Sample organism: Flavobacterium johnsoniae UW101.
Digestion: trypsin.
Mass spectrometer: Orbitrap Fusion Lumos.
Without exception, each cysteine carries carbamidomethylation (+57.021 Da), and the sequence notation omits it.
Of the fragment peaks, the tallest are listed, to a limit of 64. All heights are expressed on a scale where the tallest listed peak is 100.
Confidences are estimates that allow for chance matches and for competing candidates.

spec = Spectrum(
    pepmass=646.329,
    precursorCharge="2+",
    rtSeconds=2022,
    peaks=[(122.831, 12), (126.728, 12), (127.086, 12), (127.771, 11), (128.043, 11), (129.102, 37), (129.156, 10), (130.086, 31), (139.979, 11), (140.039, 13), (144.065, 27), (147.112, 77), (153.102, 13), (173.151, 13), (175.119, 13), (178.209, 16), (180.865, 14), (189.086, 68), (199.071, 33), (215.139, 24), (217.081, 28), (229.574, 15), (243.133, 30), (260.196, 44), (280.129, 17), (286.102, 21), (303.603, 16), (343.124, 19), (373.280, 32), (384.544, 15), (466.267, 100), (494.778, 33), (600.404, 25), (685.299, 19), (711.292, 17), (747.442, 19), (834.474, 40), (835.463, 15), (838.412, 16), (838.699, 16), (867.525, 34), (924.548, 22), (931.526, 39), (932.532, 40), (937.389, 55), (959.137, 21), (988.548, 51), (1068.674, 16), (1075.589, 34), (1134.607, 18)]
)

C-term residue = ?
The residue is lysine (K).

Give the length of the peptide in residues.
12 amino acid residues.

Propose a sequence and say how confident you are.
{"DTSGPSM(ox)NILIK": "99%"}

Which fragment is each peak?
mz,ion
466.267,y8 2+
147.112,y1
189.086,a2
988.548,y9
260.196,y2
834.474,y7
932.532,y8 iso1
931.526,y8
129.102,y1-H2O
867.525,y8-CH4SO
1075.589,y10
494.778,y9 2+
199.071,b2-H2O
373.280,y3
130.086,y1-NH3
217.081,b2
600.404,y5
924.548,y9-CH4SO
286.102,b3-H2O
343.124,b4-H2O
747.442,y6

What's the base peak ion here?
The ion y8 2+ accounts for m/z 466.267: the last 8 residues (PSMNILIK), charge 2+.

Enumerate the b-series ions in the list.
b2.

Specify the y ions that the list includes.
y1, y2, y3, y5, y6, y7, y8, y9 and y10.